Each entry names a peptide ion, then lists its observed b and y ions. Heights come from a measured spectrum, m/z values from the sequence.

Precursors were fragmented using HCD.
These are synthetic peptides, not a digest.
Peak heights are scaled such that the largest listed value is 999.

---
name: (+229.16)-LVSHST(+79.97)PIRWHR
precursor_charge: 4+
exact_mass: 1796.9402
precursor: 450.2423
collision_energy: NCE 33
mz: [175.119, 312.178, 327.683, 333.710, 343.254, 377.226, 423.872, 432.751, 442.323, 467.733, 498.257, 529.355, 566.774, 666.414]
intensity: [460, 50, 70, 220, 340, 100, 50, 999, 390, 60, 90, 659, 60, 30]
ion: ["y1", "y2", "y4++", "b4++", "b1", "b5++", "y9+++", "y6++", "b2", "b6++", "y3", "b3", "y8++", "b4"]

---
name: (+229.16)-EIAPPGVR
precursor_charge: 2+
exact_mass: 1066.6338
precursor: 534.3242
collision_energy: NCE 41
mz: [175.119, 274.187, 359.213, 428.262, 472.297, 525.314, 543.334, 596.352, 640.387, 709.436, 794.461, 893.529]
intensity: [989, 40, 579, 50, 430, 350, 999, 220, 60, 250, 190, 70]
ion: ["y1", "y2", "b1", "y4", "b2", "y5", "b3", "y6", "b4", "y7", "b6", "b7"]

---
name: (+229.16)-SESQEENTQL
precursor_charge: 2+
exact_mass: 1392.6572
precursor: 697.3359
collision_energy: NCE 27
mz: [260.160, 361.208, 446.245, 661.335, 790.378, 919.421, 1033.464, 1134.511]
intensity: [440, 220, 169, 440, 610, 999, 762, 525]
ion: ["y2", "y3", "b2", "b4", "b5", "b6", "b7", "b8"]

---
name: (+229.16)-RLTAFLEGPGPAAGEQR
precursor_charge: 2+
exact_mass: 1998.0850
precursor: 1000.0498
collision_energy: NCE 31
mz: [175.119, 303.178, 386.271, 489.242, 499.355, 636.369, 671.440, 720.414, 728.369, 755.933, 818.509, 848.965, 882.443, 912.994, 939.464, 1060.635, 1068.507, 1117.657, 1181.591, 1271.731, 1328.659, 1399.696, 1439.821, 1500.744, 1613.828, 1696.922, 1824.981]
intensity: [350, 609, 190, 50, 50, 60, 50, 90, 70, 80, 30, 100, 130, 160, 999, 919, 130, 130, 60, 80, 60, 90, 50, 60, 160, 250, 100]
ion: ["y1", "y2", "b1", "y4", "b2", "b10++", "b4", "b12++", "y7", "b13++", "b5", "b15++", "y9", "b16++", "y10", "b7", "y11", "b8", "y12", "b10", "y13", "y14", "b12", "y15", "y16", "b15", "b16"]

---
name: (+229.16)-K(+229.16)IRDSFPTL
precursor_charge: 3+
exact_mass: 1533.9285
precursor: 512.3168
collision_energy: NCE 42
mz: [132.102, 233.150, 294.218, 330.202, 350.760, 428.810, 486.324, 529.840, 587.428, 603.374, 651.900, 702.424]
intensity: [395, 252, 88, 187, 77, 143, 615, 999, 66, 966, 88, 33]
ion: ["y1", "y2", "b1++", "y3", "b2++", "b3++", "b4++", "b5++", "b1", "b6++", "b7++", "b8++"]

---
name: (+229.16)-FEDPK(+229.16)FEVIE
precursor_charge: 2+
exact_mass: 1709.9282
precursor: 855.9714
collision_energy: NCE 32
mz: [261.145, 377.239, 506.281, 538.313, 611.847, 621.308, 676.369, 725.903, 782.445, 993.582, 1090.635, 1205.661, 1334.704]
intensity: [20, 90, 100, 70, 110, 999, 579, 589, 440, 10, 549, 40, 40]
ion: ["y2", "b1", "b2", "b5++", "b6++", "b3", "b7++", "b8++", "b9++", "y6", "y7", "y8", "y9"]

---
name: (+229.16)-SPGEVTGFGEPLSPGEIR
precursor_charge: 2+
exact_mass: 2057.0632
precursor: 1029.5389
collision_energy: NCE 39
mz: [175.119, 288.203, 317.202, 417.246, 471.276, 474.267, 571.320, 600.319, 601.314, 658.352, 699.387, 771.436, 800.435, 857.457, 868.489, 871.441, 997.531, 1004.525, 1054.553, 1061.547, 1190.589, 1201.621, 1258.643, 1287.642, 1359.690, 1400.726, 1458.759, 1487.758, 1587.801, 1644.823, 1741.875, 1883.959]
intensity: [350, 559, 999, 20, 90, 30, 360, 519, 70, 150, 200, 20, 100, 110, 709, 10, 40, 70, 150, 70, 190, 60, 160, 20, 160, 20, 100, 10, 10, 30, 140, 10]
ion: ["y1", "y2", "b1", "y3", "b3", "y4", "y5", "b4", "y11++", "y6", "b5", "y7", "b6", "b7", "y8", "y17++", "y9", "b8", "y10", "b9", "b10", "y11", "y12", "b11", "y13", "b12", "y14", "b13", "y15", "y16", "y17", "b17"]

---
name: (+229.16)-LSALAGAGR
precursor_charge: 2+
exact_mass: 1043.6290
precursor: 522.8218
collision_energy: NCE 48
mz: [175.119, 232.140, 303.178, 343.254, 360.199, 430.286, 431.236, 501.323, 544.320, 614.407, 615.357, 685.445, 702.389, 742.466, 813.503]
intensity: [739, 140, 80, 380, 200, 629, 200, 999, 140, 559, 80, 190, 260, 220, 10]
ion: ["y1", "y2", "y3", "b1", "y4", "b2", "y5", "b3", "y6", "b4", "y7", "b5", "y8", "b6", "b7"]

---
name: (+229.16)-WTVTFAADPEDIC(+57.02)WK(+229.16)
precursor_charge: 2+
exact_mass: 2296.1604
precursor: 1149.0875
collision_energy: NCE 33
mz: [376.276, 416.250, 517.297, 562.355, 616.366, 717.413, 722.386, 835.470, 864.482, 935.519, 950.497, 1006.556, 1121.583, 1176.592, 1291.619, 1362.656, 1433.693, 1462.705, 1681.809]
intensity: [310, 390, 440, 270, 410, 390, 350, 370, 240, 240, 80, 160, 689, 999, 100, 110, 80, 90, 30]
ion: ["y1", "b1", "b2", "y2", "b3", "b4", "y3", "y4", "b5", "b6", "y5", "b7", "b8", "y7", "y8", "y9", "y10", "b11", "y12"]

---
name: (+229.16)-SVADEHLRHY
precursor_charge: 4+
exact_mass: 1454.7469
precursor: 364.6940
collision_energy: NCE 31
mz: [182.081, 317.202, 319.140, 363.196, 416.271, 427.717, 475.241, 485.230, 487.308, 520.749, 569.314, 588.325, 602.335, 725.384, 854.427, 969.454]
intensity: [70, 999, 140, 290, 709, 110, 230, 270, 50, 160, 10, 430, 60, 170, 40, 20]
ion: ["y1", "b1", "y2", "y5++", "b2", "y6++", "y3", "y7++", "b3", "y8++", "b8++", "y4", "b4", "y5", "y6", "y7"]

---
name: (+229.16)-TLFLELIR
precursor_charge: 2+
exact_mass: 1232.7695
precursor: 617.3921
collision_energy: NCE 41
mz: [175.119, 288.203, 331.218, 401.287, 444.302, 530.330, 591.370, 643.414, 704.454, 790.482, 833.497, 903.566, 946.581]
intensity: [899, 90, 310, 350, 350, 70, 719, 100, 500, 200, 999, 200, 200]
ion: ["y1", "y2", "b1", "y3", "b2", "y4", "b3", "y5", "b4", "y6", "b5", "y7", "b6"]

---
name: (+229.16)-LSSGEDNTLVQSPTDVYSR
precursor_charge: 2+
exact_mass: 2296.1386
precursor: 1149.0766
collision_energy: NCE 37
mz: [175.119, 262.151, 343.254, 425.214, 430.286, 517.318, 524.283, 574.340, 639.310, 703.382, 818.409, 837.410, 924.442, 932.452, 1033.500, 1052.501, 1146.584, 1151.569, 1245.652, 1264.653, 1373.711, 1479.744]
intensity: [200, 80, 320, 110, 200, 100, 999, 130, 100, 110, 519, 230, 220, 180, 170, 110, 250, 140, 120, 70, 90, 100]
ion: ["y1", "y2", "b1", "y3", "b2", "b3", "y4", "b4", "y5", "b5", "b6", "y7", "y8", "b7", "b8", "y9", "b9", "y10", "b10", "y11", "b11", "y13"]

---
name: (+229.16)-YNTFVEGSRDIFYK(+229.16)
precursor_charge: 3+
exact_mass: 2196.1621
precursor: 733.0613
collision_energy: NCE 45
mz: [376.276, 393.234, 507.276, 535.813, 539.339, 579.329, 607.840, 608.324, 672.361, 686.407, 699.846, 755.393, 756.388, 795.430, 799.492, 854.461, 902.975, 914.518, 983.504, 1040.525, 1127.557, 1214.673, 1343.716]
intensity: [999, 519, 589, 20, 619, 30, 130, 979, 50, 509, 130, 839, 250, 20, 220, 370, 30, 130, 230, 140, 80, 40, 30]
ion: ["y1", "b1", "b2", "y6++", "y2", "y7++", "y8++", "b3", "y9++", "y3", "b10++", "b4", "b11++", "y11++", "y4", "b5", "y13++", "y5", "b6", "b7", "b8", "y8", "y9"]

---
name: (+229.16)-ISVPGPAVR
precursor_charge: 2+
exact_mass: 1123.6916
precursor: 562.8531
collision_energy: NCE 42
mz: [175.119, 274.187, 298.679, 343.254, 345.224, 430.286, 442.277, 499.299, 529.355, 596.352, 626.407, 683.429, 695.420, 782.452, 851.519]
intensity: [889, 70, 20, 410, 20, 919, 80, 60, 859, 809, 40, 999, 130, 669, 170]
ion: ["y1", "y2", "y6++", "b1", "y3", "b2", "y4", "y5", "b3", "y6", "b4", "b5", "y7", "y8", "b7"]